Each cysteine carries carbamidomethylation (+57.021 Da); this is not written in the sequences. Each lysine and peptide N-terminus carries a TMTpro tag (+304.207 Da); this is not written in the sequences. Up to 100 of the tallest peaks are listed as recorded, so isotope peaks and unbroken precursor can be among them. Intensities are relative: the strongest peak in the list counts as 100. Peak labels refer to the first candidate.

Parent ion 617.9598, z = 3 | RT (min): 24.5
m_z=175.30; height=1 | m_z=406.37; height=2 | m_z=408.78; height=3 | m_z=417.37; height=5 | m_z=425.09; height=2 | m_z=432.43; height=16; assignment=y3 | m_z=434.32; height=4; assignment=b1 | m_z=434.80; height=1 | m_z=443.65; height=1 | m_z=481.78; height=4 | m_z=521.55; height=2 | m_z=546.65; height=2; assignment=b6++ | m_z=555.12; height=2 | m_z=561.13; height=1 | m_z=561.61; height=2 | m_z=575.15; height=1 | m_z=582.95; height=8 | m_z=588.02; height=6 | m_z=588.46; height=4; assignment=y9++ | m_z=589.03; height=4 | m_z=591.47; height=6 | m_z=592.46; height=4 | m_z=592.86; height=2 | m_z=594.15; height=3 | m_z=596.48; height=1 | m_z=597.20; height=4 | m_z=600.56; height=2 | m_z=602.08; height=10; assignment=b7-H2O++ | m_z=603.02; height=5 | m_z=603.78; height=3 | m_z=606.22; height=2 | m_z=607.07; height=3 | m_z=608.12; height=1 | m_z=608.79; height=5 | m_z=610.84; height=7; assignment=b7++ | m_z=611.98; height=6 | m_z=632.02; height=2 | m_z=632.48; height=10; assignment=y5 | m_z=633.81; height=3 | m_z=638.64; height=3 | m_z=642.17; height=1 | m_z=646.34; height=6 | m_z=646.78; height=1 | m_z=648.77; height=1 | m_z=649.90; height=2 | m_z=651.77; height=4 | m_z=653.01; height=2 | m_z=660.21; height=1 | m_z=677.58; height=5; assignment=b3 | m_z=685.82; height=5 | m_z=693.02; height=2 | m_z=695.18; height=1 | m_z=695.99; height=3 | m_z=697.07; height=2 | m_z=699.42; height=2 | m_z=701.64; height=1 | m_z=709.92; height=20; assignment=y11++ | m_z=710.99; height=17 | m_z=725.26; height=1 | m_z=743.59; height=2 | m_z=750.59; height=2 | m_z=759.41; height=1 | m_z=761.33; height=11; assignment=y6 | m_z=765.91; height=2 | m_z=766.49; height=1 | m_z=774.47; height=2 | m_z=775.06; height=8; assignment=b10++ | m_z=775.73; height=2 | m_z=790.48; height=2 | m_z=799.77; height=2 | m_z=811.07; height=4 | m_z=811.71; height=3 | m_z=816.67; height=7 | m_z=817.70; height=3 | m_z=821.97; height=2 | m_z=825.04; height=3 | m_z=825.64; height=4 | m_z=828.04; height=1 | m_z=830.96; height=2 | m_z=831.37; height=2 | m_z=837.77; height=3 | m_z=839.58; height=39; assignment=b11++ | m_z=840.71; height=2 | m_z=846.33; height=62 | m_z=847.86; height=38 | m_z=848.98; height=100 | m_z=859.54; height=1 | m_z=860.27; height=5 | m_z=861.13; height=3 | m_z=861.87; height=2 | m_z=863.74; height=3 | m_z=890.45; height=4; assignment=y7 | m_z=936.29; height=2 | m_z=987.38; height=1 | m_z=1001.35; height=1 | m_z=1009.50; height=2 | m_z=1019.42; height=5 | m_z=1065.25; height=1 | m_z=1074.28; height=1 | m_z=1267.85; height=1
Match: ENEREEEAEQER, probability 0.99
PTMs: only the fixed ones; Molecular formula: C67[13C]7H119N21[15N]2O32; Calculated mass: 1850.8567 Da; Error: +0.5 ppm; Intensity explained: 24%; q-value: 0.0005; Protein match: Neurosecretory protein VGF (Vgf, Q0VGU4); Species: Mus musculus

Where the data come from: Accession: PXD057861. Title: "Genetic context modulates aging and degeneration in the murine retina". Species of origin: Mus musculus. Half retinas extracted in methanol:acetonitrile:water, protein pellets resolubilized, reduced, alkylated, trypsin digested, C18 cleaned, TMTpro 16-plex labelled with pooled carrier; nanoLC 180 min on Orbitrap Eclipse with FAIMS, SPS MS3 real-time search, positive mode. The sample: material: retina; mixed conditions: nine mouse strains at 4, 12 and 18 months, both sexes, plus pooled carrier channel. Proteolysis: trypsin. Fragment spectra were generated by CID and measured on Orbitrap Eclipse. MS2 resolution: low (0.5 m/z tolerance).